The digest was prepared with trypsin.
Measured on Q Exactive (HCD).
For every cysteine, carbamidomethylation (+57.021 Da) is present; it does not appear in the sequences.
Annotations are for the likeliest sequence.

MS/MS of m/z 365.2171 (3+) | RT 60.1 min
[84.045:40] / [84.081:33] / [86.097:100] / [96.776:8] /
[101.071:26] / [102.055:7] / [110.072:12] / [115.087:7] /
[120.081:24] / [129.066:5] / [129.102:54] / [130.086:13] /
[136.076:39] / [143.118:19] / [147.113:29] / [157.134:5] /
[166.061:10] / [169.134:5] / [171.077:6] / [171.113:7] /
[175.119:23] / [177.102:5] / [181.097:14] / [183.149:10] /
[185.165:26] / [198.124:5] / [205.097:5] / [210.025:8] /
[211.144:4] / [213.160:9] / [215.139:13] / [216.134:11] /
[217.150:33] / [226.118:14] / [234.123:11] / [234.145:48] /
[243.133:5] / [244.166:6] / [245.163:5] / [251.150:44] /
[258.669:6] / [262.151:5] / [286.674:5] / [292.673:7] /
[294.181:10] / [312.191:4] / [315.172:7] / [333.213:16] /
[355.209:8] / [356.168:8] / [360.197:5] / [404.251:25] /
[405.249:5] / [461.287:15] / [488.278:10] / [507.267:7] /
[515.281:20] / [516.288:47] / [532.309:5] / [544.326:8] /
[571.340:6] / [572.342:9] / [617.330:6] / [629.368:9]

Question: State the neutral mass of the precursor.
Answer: Mass (neutral) 1092.629 Da, computed as (m/z − 1.00728) × 3.

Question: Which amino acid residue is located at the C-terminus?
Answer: The residue is lysine (K).

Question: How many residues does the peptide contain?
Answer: It contains 10 residues.

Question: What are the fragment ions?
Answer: 84.045: imm Q-NH3 | 84.081: imm K-NH3 | 86.097: imm L/I | 101.071: imm Q | 110.072: imm H | 129.102: y1-H2O | 130.086: y1-NH3 | 147.113: y1 | 216.134: y2-H2O | 234.145: y2 | 251.150: b2 | 294.181: int(PIT-H2O) | 312.191: int(PIT) | 333.213: y3 | 404.251: y4 | 461.287: b4 | 515.281: y5-NH3 | 532.309: y5 | 544.326: b5-H2O

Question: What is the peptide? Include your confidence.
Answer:
#1 LHPITQAVSK	almost certain